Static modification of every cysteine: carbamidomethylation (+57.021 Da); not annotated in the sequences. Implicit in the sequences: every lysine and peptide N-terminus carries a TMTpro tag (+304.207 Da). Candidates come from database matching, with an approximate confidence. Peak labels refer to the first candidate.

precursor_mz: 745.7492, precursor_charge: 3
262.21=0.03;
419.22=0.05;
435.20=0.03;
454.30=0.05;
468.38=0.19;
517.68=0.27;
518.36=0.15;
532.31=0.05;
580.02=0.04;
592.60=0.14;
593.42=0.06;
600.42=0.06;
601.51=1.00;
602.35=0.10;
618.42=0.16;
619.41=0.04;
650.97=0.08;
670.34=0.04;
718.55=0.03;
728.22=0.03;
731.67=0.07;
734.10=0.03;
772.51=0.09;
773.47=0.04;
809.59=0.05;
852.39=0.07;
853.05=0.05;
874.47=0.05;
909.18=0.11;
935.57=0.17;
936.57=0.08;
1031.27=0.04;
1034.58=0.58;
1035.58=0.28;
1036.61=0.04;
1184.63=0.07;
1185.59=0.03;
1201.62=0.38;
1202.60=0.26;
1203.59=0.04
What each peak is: {"262.21": "y(2)", "419.22": "y(3)", "468.38": "b(6)++", "532.31": "y(4)", "592.60": "y(10)-H2O++", "600.42": "b(3)-H2O", "601.51": "y(10)++", "618.42": "b(3)", "619.41": "b(3) M+1", "650.97": "y(11)++", "772.51": "b(5)", "773.47": "b(5) M+1", "809.59": "y(14)++", "852.39": "b(13)++", "874.47": "y(7)", "909.18": "b(14)++", "935.57": "b(6)", "936.57": "b(6) M+1", "1031.27": "b(16)++", "1034.58": "b(7)", "1035.58": "b(7) M+1", "1184.63": "y(10)-NH3", "1185.59": "y(10)-NH3 M+1", "1201.62": "y(10)", "1202.60": "y(10) M+1"}
Sequence: LVTPGYVPTEQDVLR(cit)SR 90%
Mods: citrullination on R15 | Formula: C93[13C]7H164N24[15N]2O31 | Theoretical neutral mass: 2234.2231 Da | Error: +1.2 ppm | Explained intensity: 79% | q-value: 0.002

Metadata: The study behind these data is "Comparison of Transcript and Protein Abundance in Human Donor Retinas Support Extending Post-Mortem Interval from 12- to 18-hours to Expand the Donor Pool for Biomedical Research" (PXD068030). Sample source (organism): Homo sapiens. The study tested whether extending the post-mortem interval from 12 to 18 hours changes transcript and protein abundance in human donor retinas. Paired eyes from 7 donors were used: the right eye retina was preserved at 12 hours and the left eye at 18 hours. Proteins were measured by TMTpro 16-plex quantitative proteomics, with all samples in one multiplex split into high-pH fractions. Recorded for this sample: material: retina (macular punch inferior to fovea); mixed in multiplex: post-mortem interval 12 h and 18 h, 7 donors; fraction: high pH fraction 23% acetonitrile. The proteins underwent trypsin digestion. Fragmentation: CID; instrument: Orbitrap Eclipse. The fragment scans are low resolution (about ±0.5 m/z).